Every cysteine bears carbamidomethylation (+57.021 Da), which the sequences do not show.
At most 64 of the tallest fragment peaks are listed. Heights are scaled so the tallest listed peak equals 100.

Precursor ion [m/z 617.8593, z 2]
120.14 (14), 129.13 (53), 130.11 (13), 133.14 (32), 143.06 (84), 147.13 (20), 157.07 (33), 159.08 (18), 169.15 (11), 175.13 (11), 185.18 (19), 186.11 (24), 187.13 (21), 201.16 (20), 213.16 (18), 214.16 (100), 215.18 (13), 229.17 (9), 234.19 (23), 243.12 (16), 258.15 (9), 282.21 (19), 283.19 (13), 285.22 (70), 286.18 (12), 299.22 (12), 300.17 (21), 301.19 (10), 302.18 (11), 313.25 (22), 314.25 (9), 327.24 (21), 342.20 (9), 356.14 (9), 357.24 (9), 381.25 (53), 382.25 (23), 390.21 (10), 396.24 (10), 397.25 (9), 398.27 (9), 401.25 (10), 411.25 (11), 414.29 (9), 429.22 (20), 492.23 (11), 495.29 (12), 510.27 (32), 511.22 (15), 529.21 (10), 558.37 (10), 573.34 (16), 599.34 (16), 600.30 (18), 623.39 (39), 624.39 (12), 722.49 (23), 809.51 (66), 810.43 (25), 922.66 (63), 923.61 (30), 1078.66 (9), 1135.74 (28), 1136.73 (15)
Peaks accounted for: 147.13 = y1 +K; 234.19 = y2 +S; 381.25 = y3 +F; 510.27 = y4 +E; 623.39 = y5 +L; 722.49 = y6 +V; 809.51 = y7 +S; 922.66 = y8 +L; 1078.66 = y10 +GV; 1135.74 = y11 +G; 157.07 = b2 +VG; 214.16 = b3 +G; 313.25 = b4 +V; 495.29 = b6-H2O; 129.13 = a2; 186.11 = a3; 285.22 = a4; 398.27 = a5; 120.14 = immonium F; 624.39 = y5 13C; 810.43 = y7 13C; 923.61 = y8 13C; 1136.73 = y11 13C
Best hit: VGGVLSVLEFSK
Confidence in the match: almost certain
Also possible: none close
Modified residues: none
Monoisotopic mass: 1233.6969 Da
Precursor mass error: +5.8 ppm
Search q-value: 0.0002
Protein's organism: Trypanosoma brucei
Order not fixed by the main ion series: none

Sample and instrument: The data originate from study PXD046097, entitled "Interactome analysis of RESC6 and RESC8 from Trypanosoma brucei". Sample organism: Trypanosoma brucei. Proteolysis was carried out with trypsin. Measured on Orbitrap Fusion Lumos (HCD). Low-resolution MS/MS; allow 0.5 m/z on fragment masses.